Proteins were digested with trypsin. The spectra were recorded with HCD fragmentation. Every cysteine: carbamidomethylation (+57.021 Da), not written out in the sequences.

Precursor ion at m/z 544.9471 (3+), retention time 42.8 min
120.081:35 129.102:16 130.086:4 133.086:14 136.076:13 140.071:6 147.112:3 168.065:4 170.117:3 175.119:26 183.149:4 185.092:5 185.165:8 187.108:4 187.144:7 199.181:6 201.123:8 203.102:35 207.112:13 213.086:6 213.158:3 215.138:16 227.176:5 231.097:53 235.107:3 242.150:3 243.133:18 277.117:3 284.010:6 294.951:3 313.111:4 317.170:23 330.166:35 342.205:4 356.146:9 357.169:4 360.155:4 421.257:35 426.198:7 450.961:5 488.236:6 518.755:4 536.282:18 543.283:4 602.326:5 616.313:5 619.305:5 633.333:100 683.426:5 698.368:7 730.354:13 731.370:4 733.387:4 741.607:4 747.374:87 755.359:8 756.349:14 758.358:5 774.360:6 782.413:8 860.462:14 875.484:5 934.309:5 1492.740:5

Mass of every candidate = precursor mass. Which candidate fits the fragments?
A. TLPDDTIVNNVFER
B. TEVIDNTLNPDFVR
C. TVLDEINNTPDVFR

(B)

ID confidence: secure
Assignments: 175.119 (y1+), 421.257 (y3+), 536.282 (y4+), 633.333 (y5+), 317.170 (y5++), 747.374 (y6+), 860.462 (y7+), 231.097 (b2+), 330.166 (b3+), 616.313 (y5-NH3+), 730.354 (y6-NH3+), 213.086 (b2-H2O+), 755.359 (b7-H2O+), 203.102 (a2+), 185.165 (VI-CO internal), 187.144 (TL-CO internal), 213.158 (VI internal), 215.138 (TL internal), 360.155 (PDF internal), 120.081 (Imm-F)